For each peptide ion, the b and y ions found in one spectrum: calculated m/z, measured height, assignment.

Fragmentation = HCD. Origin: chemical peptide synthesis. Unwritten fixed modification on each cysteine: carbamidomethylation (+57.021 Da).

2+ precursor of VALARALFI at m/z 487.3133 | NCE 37
  peak_mz:132.102 | I:22 | label:y1
  peak_mz:171.113 | I:36 | label:b2
  peak_mz:256.171 | I:2 | label:b5^2
  peak_mz:279.170 | I:18 | label:y2
  peak_mz:284.197 | I:4 | label:b3
  peak_mz:291.690 | I:2 | label:b6^2
  peak_mz:355.234 | I:2 | label:b4
  peak_mz:511.335 | I:14 | label:b5
  peak_mz:582.372 | I:22 | label:b6
  peak_mz:619.393 | I:8 | label:y5
  peak_mz:690.430 | I:58 | label:y6
  peak_mz:695.456 | I:33 | label:b7
  peak_mz:803.514 | I:100 | label:y7
  peak_mz:842.525 | I:14 | label:b8
  peak_mz:874.551 | I:71 | label:y8

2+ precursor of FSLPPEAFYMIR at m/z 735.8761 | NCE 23
  peak_mz:235.108 | I:2 | label:b2
  peak_mz:348.192 | I:1 | label:b3
  peak_mz:445.245 | I:1 | label:b4
  peak_mz:562.284 | I:100 | label:y9^2
  peak_mz:618.826 | I:9 | label:y10^2
  peak_mz:729.375 | I:1 | label:y5
  peak_mz:1026.508 | I:7 | label:y8
  peak_mz:1123.560 | I:17 | label:y9

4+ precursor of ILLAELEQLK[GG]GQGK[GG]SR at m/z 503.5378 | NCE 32
  peak_mz:175.119 | I:7 | label:y1
  peak_mz:227.175 | I:51 | label:b2
  peak_mz:262.151 | I:17 | label:y2
  peak_mz:281.159 | I:2 | label:y4^2
  peak_mz:340.259 | I:7 | label:b3
  peak_mz:373.699 | I:4 | label:y6^2
  peak_mz:411.297 | I:5 | label:b4
  peak_mz:491.271 | I:3 | label:y11^3
  peak_mz:494.768 | I:38 | label:y7^2
  peak_mz:504.289 | I:12 | label:y3
  peak_mz:540.339 | I:20 | label:b5
  peak_mz:551.310 | I:22 | label:y8^2
  peak_mz:561.310 | I:54 | label:y4
  peak_mz:595.659 | I:3 | label:y14^3
  peak_mz:615.339 | I:10 | label:y9^2
  peak_mz:653.423 | I:6 | label:b6
  peak_mz:679.860 | I:18 | label:y10^2
  peak_mz:689.369 | I:16 | label:y5
  peak_mz:736.402 | I:24 | label:y11^2
  peak_mz:746.390 | I:100 | label:y6
  peak_mz:782.466 | I:4 | label:b7
  peak_mz:800.924 | I:17 | label:y12^2
  peak_mz:836.442 | I:29 | label:y13^2
  peak_mz:988.528 | I:27 | label:y7
  peak_mz:1101.612 | I:11 | label:y8
  peak_mz:1229.671 | I:4 | label:y9
  peak_mz:1358.714 | I:2 | label:y10

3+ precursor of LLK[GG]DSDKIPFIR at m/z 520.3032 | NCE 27
  peak_mz:175.119 | I:2 | label:y1
  peak_mz:227.175 | I:11 | label:b2
  peak_mz:266.666 | I:22 | label:y4^2
  peak_mz:288.203 | I:2 | label:y2
  peak_mz:323.208 | I:2 | label:y5^2
  peak_mz:387.255 | I:2 | label:y6^2
  peak_mz:435.271 | I:4 | label:y3
  peak_mz:457.751 | I:11 | label:b7^2
  peak_mz:469.313 | I:5 | label:b3
  peak_mz:488.285 | I:5 | label:y8^2
  peak_mz:514.293 | I:16 | label:b8^2
  peak_mz:532.324 | I:100 | label:y4
  peak_mz:545.798 | I:7 | label:y9^2
  peak_mz:584.340 | I:3 | label:b4
  peak_mz:645.408 | I:6 | label:y5
  peak_mz:666.867 | I:58 | label:y10^2
  peak_mz:723.409 | I:29 | label:y11^2
  peak_mz:786.399 | I:7 | label:b6
  peak_mz:914.494 | I:19 | label:b7
  peak_mz:1027.578 | I:6 | label:b8

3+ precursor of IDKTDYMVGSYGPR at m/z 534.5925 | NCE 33
  peak_mz:175.119 | I:3 | label:y1
  peak_mz:229.118 | I:2 | label:b2
  peak_mz:246.632 | I:3 | label:y4^2
  peak_mz:272.172 | I:4 | label:y2
  peak_mz:329.193 | I:21 | label:y3
  peak_mz:357.213 | I:2 | label:b3
  peak_mz:368.679 | I:1 | label:b6^2
  peak_mz:434.199 | I:1 | label:b7^2
  peak_mz:458.261 | I:1 | label:b4
  peak_mz:492.257 | I:18 | label:y4
  peak_mz:573.288 | I:4 | label:b5
  peak_mz:579.289 | I:18 | label:y5
  peak_mz:636.310 | I:100 | label:y6
  peak_mz:687.330 | I:1 | label:y12^2
  peak_mz:735.378 | I:28 | label:y7
  peak_mz:736.351 | I:22 | label:b6
  peak_mz:744.843 | I:1 | label:y13^2
  peak_mz:866.419 | I:3 | label:y8
  peak_mz:867.392 | I:17 | label:b7

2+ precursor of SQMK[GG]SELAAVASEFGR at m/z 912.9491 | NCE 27
  peak_mz:175.119 | I:14 | label:y1
  peak_mz:216.098 | I:35 | label:b2
  peak_mz:232.140 | I:8 | label:y2
  peak_mz:347.138 | I:11 | label:b3
  peak_mz:379.209 | I:21 | label:y3
  peak_mz:508.251 | I:10 | label:y4
  peak_mz:589.276 | I:31 | label:b4
  peak_mz:595.283 | I:28 | label:y5
  peak_mz:666.321 | I:59 | label:y6
  peak_mz:676.308 | I:11 | label:b5
  peak_mz:739.884 | I:26 | label:y13^2
  peak_mz:765.389 | I:35 | label:y7
  peak_mz:805.404 | I:54 | label:y14^2
  peak_mz:836.426 | I:63 | label:y8
  peak_mz:907.463 | I:79 | label:y9
  peak_mz:918.435 | I:16 | label:b7
  peak_mz:989.472 | I:19 | label:b8
  peak_mz:1020.547 | I:49 | label:y10
  peak_mz:1060.509 | I:18 | label:b9
  peak_mz:1149.590 | I:40 | label:y11
  peak_mz:1159.578 | I:18 | label:b10
  peak_mz:1230.615 | I:7 | label:b11
  peak_mz:1236.622 | I:100 | label:y12
  peak_mz:1478.760 | I:19 | label:y13
  peak_mz:1609.800 | I:14 | label:y14

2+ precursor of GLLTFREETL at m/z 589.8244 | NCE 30
  peak_mz:132.102 | I:21 | label:y1
  peak_mz:171.113 | I:36 | label:b2
  peak_mz:233.150 | I:27 | label:y2
  peak_mz:284.197 | I:17 | label:b3
  peak_mz:385.245 | I:9 | label:b4
  peak_mz:448.230 | I:2 | label:y7^2
  peak_mz:504.772 | I:4 | label:y8^2
  peak_mz:524.277 | I:2 | label:b9^2
  peak_mz:647.336 | I:14 | label:y5
  peak_mz:688.414 | I:4 | label:b6
  peak_mz:794.404 | I:46 | label:y6
  peak_mz:817.457 | I:3 | label:b7
  peak_mz:895.452 | I:100 | label:y7
  peak_mz:946.499 | I:20 | label:b8
  peak_mz:1008.536 | I:41 | label:y8
  peak_mz:1047.547 | I:10 | label:b9

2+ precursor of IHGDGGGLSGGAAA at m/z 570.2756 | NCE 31
  peak_mz:161.092 | I:79 | label:y2
  peak_mz:232.129 | I:8 | label:y3
  peak_mz:251.150 | I:15 | label:b2
  peak_mz:346.172 | I:7 | label:y5
  peak_mz:354.177 | I:6 | label:b8^2
  peak_mz:397.693 | I:13 | label:b9^2
  peak_mz:423.199 | I:10 | label:b4
  peak_mz:426.204 | I:24 | label:b10^2
  peak_mz:433.204 | I:10 | label:y6
  peak_mz:454.715 | I:100 | label:b11^2
  peak_mz:490.233 | I:40 | label:b12^2
  peak_mz:525.752 | I:12 | label:b13^2
  peak_mz:537.242 | I:4 | label:b6
  peak_mz:594.263 | I:17 | label:b7
  peak_mz:707.347 | I:47 | label:b8
  peak_mz:717.353 | I:5 | label:y10
  peak_mz:794.379 | I:21 | label:b9
  peak_mz:851.401 | I:14 | label:b10
  peak_mz:908.422 | I:90 | label:b11
  peak_mz:979.459 | I:87 | label:b12

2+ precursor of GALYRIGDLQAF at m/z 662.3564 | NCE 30
  peak_mz:129.066 | I:9 | label:b2
  peak_mz:166.086 | I:82 | label:y1
  peak_mz:237.123 | I:65 | label:y2
  peak_mz:242.150 | I:39 | label:b3
  peak_mz:365.182 | I:6 | label:y3
  peak_mz:423.727 | I:5 | label:b8^2
  peak_mz:480.269 | I:27 | label:b9^2
  peak_mz:544.298 | I:19 | label:b10^2
  peak_mz:561.314 | I:33 | label:b5
  peak_mz:579.817 | I:13 | label:b11^2
  peak_mz:674.398 | I:14 | label:b6
  peak_mz:731.420 | I:13 | label:b7
  peak_mz:846.447 | I:100 | label:b8
  peak_mz:919.500 | I:8 | label:y8
  peak_mz:959.531 | I:65 | label:b9
  peak_mz:1082.563 | I:14 | label:y9
  peak_mz:1087.589 | I:82 | label:b10
  peak_mz:1158.627 | I:19 | label:b11